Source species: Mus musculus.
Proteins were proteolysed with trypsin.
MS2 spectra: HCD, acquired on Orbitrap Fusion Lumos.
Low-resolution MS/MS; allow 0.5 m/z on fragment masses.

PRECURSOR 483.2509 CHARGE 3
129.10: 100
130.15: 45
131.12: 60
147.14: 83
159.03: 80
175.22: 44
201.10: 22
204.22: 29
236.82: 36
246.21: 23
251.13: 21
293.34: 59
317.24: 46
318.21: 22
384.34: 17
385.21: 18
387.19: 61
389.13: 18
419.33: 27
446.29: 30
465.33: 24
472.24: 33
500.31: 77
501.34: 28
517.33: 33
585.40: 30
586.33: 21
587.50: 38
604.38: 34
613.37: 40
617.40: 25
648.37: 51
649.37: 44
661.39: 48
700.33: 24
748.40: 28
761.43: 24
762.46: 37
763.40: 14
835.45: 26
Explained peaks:
129.10  y1-H2O
147.14  y1
500.31  b4
387.19  b3
661.39  y7
317.24  y3
613.37  b5
604.38  y6
517.33  y5
446.29  y4
501.34  b4 iso1
748.40  y8
835.45  y9
700.33  b6
385.21  b7-H2O^2
Peptide call: DDRLLSSGSAEGLK - firm
Mods: none
Elemental formula: C59H102N18O24
Calculated mass: 1446.7314 Da
Explained intensity: 44%
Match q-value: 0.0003
From protein: IgLON family member 5 (Iglon5, Q8HW98)
Protein positions: 253-266
Observed mass: 1446.731 Da
Order taken from the database: D1-R3, G12-L13